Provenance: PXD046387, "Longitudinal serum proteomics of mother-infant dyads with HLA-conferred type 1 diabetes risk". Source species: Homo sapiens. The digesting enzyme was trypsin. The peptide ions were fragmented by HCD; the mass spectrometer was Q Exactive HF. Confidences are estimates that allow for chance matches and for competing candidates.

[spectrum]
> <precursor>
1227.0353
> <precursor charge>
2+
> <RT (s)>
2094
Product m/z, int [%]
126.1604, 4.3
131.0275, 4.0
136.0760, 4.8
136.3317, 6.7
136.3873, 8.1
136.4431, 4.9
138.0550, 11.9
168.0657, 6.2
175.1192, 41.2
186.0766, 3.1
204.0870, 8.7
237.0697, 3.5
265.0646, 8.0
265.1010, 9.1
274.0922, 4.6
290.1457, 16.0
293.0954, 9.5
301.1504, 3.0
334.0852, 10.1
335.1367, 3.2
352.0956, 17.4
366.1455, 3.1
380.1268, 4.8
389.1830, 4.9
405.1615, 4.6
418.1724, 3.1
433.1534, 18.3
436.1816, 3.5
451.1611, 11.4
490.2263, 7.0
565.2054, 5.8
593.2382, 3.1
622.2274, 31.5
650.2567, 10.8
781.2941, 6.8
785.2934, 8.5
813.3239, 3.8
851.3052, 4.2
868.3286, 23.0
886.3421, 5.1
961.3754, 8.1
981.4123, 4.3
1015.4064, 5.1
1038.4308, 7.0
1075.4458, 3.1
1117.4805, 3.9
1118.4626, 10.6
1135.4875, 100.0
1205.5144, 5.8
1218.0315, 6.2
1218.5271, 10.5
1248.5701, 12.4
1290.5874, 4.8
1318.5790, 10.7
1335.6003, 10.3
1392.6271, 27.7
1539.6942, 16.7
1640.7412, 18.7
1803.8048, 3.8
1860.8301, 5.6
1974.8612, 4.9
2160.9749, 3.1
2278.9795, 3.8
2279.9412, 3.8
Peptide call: M[Oxidation]YS[Dehydrated]VNGYTFGSLPGLSMC[Carbamidomethyl]AEDR
Assignment confidence: 0.50
Runners-up: none in contention
Neutral mass: 2452.056 Da
Peak identities: 136.0760 = imm(Y) | 175.1192 = y1 | 290.1457 = y2 | 293.0954 = b2-H2O | 335.1367 = internal NGY | 380.1268 = b3 | 389.1830 = internal GLSM | 436.1816 = internal NGYT | 490.2263 = y4 | 593.2382 = b5 | 650.2567 = b6 | 781.2941 = y6 | 813.3239 = b7 | 851.3052 = y7-NH3 | 868.3286 = y7 | 981.4123 = y8 | 1038.4308 = y9 | 1117.4805 = y10-H2O | 1118.4626 = b10 | 1135.4875 = y10 | 1218.0315 = parent-H2O^2 | 1218.5271 = parent-NH3^2 | 1248.5701 = y11 | 1290.5874 = a12 | 1318.5790 = b12 | 1335.6003 = y12 | 1392.6271 = y13 | 1539.6942 = y14 | 1640.7412 = y15 | 1803.8048 = b17 | 1860.8301 = y17 | 1974.8612 = y18